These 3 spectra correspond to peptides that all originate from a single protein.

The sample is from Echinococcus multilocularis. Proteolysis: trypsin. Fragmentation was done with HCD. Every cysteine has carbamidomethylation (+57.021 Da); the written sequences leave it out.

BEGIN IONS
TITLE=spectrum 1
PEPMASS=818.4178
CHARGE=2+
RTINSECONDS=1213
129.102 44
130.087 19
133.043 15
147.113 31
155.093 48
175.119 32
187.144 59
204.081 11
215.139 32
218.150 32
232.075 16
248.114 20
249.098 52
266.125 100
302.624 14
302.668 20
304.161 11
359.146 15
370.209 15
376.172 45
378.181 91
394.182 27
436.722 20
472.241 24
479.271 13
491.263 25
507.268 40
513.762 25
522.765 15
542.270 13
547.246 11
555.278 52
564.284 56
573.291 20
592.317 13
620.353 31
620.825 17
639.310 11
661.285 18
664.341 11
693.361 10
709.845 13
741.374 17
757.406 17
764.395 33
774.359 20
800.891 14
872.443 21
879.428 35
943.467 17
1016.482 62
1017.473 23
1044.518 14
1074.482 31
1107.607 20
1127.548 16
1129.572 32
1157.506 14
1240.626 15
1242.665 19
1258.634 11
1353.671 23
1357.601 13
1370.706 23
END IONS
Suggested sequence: HQQLLHDATTICAK [0.99]
Marked peaks:
  147.113 y1
  218.150 y2
  378.181 y3
  491.263 y4
  592.317 y5
  693.361 y6
  764.395 y7
  879.428 y8
  1016.482 y9
  1129.572 y10
  1242.665 y11
  1370.706 y12
  266.125 b2
  394.182 b3
  507.268 b4
  620.353 b5
  757.406 b6
  872.443 b7
  436.722 b7 2+
  943.467 b8
  472.241 b8 2+
  1044.518 b9
  522.765 b9 2+
  573.291 b10 2+
  1258.634 b11
  709.845 b12 2+
  129.102 y1-H2O
  130.087 y1-NH3
  1353.671 y12-NH3
  741.374 y13-NH3 2+
  248.114 b2-H2O
  249.098 b2-NH3
  376.172 b3-H2O
  513.762 b9-H2O 2+
  1127.548 b10-H2O
  564.284 b10-H2O 2+
  1240.626 b11-H2O
  620.825 b11-H2O 2+
  479.271 a4
  187.144 int(TI-CO)
  204.081 int(CA-CO)
  215.139 int(TI)
  232.075 int(CA)
  370.209 int(QQL)
  133.043 imm C(cam)

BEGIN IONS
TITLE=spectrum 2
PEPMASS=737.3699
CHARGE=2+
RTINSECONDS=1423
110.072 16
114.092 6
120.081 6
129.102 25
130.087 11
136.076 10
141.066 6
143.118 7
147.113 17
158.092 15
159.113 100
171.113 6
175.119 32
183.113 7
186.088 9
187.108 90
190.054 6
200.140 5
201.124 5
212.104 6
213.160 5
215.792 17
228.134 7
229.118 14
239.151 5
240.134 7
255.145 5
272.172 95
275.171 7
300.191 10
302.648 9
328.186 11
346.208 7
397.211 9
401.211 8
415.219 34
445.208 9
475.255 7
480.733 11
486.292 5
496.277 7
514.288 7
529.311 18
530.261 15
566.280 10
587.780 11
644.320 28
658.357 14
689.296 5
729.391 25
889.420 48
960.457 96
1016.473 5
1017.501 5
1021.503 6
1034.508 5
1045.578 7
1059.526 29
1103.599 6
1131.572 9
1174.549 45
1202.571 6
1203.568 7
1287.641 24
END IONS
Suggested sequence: SVLDVACAEKEPR [0.99]
Marked peaks:
  175.119 y1
  272.172 y2
  401.211 y3
  529.311 y4
  658.357 y5
  729.391 y6
  889.420 y7
  445.208 y7 2+
  960.457 y8
  480.733 y8 2+
  1059.526 y9
  530.261 y9 2+
  1174.549 y10
  587.780 y10 2+
  1287.641 y11
  644.320 y11 2+
  187.108 b2
  300.191 b3
  415.219 b4
  514.288 b5
  1202.571 b11
  158.092 y1-NH3
  255.145 y2-NH3
  397.211 b4-H2O
  496.277 b5-H2O
  159.113 a2
  486.292 a5
  143.118 int(VA-CO)
  171.113 int(VA)
  201.124 int(LD-CO)
  213.160 int(VL)
  229.118 int(LD)
  328.186 int(VLD)
  1203.568 b11 M+1

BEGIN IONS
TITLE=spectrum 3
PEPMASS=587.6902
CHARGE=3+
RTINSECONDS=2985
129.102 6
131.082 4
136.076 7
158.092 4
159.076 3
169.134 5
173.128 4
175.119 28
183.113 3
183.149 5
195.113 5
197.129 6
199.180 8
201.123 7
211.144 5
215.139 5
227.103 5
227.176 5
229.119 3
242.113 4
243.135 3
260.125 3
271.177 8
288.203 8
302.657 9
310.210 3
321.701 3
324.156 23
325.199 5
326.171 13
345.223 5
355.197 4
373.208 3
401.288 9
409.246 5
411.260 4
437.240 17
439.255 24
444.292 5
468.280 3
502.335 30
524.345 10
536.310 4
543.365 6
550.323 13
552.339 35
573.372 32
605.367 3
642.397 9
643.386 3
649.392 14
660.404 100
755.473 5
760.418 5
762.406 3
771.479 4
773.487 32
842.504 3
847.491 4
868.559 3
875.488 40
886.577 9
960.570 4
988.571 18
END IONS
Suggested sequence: LPVELPPELLSATLLR [0.99]
Marked peaks:
  175.119 y1
  288.203 y2
  401.288 y3
  502.335 y4
  573.372 y5
  660.404 y6
  773.487 y7
  886.577 y8
  605.367 y11 2+
  211.144 b2
  310.210 b3
  439.255 b4
  552.339 b5
  649.392 b6
  875.488 b8
  988.571 b9
  158.092 y1-NH3
  271.177 y2-NH3
  642.397 y6-H2O
  321.701 y6-H2O 2+
  755.473 y7-H2O
  868.559 y8-H2O
  183.149 a2
  411.260 a4
  524.345 a5
  847.491 a8
  960.570 a9
  131.082 int(SA-CO)
  159.076 int(SA)
  169.134 int(PV-CO)
  173.128 int(LS-CO)
  183.113 int(LS-H2O)
  195.113 int(PP)
  197.129 int(PV)
  199.180 int(LL-CO)
  201.123 int(LS)
  215.139 int(TL)
  227.103 int(PE)
  227.176 int(LL)
  229.119 int(VE)
  242.113 int(SAT-H2O)
  243.135 int(EL)
  260.125 int(SAT)
  324.156 int(PPE)
  326.171 int(PVE)
  373.208 int(LSAT)
  437.240 int(ELPP)
  536.310 int(PVELP)
  550.323 int(PPELL)

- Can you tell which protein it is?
  A kinase anchor protein 10 mitochondrial (EmuJ_000727850, A0A068YBP4).

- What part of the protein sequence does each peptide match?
  LPVELPPELLSATLLR (101-116), HQQLLHDATTICAK (223-236), SVLDVACAEKEPR (255-267).

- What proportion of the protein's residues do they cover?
  Together they cover 43 out of 308 residues (14%).